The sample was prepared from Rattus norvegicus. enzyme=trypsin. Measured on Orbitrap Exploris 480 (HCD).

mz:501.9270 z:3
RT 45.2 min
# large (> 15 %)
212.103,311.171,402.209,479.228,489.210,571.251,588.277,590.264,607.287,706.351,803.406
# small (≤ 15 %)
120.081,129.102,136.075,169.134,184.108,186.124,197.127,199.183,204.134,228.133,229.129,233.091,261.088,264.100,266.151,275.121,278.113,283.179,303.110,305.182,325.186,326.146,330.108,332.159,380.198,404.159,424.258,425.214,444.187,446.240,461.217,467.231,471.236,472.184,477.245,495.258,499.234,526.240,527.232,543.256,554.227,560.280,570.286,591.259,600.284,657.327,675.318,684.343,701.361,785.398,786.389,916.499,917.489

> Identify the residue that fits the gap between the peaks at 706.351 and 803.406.
gap=97.055; residue=proline (P); residue mass=97.053

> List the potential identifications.
YNPNVLPVQC(pam)TGK, probability 90%

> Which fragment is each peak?
y1-H2O = 129.102; imm(Y) = 136.075; PV-CO internal = 169.134; NP-CO internal = 184.108; y2-H2O = 186.124; PV internal = 197.127; y2 = 204.134; NP internal = 212.103; VQ internal = 228.133; b2-NH3 = 261.088; b2 = 278.113; QC(pam) internal = 303.110; y3 = 305.182; PNV internal = 311.171; PVQ internal = 325.186; NPN internal = 326.146; y7++ = 402.209; QC(pam)T internal = 404.159; PNVL internal = 424.258; NPNV internal = 425.214; y4-H2O = 461.217; b4-NH3 = 472.184; y4 = 479.228; b4 = 489.210; PVQC(pam) internal = 499.234; a5 = 560.280; b5-NH3 = 571.251; b5 = 588.277; y5-NH3 = 590.264; PVQC(pam)T internal = 600.284; y5 = 607.287; b6 = 701.361; y6 = 706.351; y7-H2O = 785.398; y7-NH3 = 786.389; y7 = 803.406; y8 = 916.499

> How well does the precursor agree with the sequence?
The computed m/z is 501.9257; the error is therefore +2.7 ppm.